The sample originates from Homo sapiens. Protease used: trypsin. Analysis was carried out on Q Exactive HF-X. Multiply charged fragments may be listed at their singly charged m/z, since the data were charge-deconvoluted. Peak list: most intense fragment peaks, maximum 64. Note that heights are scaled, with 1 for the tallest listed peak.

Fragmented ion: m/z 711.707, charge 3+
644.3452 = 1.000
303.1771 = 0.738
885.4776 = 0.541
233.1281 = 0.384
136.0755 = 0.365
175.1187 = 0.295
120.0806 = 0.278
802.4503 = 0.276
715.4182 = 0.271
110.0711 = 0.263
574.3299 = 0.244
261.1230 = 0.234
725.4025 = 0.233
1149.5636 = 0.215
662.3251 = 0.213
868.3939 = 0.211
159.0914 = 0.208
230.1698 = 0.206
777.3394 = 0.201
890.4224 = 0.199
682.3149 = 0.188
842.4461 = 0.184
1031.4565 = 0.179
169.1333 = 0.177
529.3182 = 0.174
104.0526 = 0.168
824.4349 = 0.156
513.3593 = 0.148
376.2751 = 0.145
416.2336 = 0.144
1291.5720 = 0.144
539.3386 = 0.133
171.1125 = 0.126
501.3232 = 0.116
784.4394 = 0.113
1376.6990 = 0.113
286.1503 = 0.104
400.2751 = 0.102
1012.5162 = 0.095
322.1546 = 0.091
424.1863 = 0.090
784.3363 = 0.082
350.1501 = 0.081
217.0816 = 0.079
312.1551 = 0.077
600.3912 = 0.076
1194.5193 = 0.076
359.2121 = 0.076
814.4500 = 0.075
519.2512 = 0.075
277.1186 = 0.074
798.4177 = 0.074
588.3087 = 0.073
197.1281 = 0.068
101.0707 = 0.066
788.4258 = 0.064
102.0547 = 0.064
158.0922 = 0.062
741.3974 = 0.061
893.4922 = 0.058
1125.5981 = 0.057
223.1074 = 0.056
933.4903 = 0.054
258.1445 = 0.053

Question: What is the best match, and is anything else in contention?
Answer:
1) (tmt)-GLLSDSMTDVPVDTGVAAR	confident, 99%

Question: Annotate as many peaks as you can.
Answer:
885.4776 y9
175.1187 y1
802.4503 b6
715.4182 b5
574.3299 y6
1149.5636 b9
230.1698 cleaved tag
104.0526 imm(M)
513.3593 b3
784.4394 b6-H2O
400.2751 b2
312.1551 internal DVP
600.3912 b4
788.4258 y8
158.0922 y1-NH3
933.4903 b7
258.1445 internal TGV

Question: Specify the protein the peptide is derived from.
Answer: Tumor protein D54 (TPD52L2, O43399), residues 16 to 34.

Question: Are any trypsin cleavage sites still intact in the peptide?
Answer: No.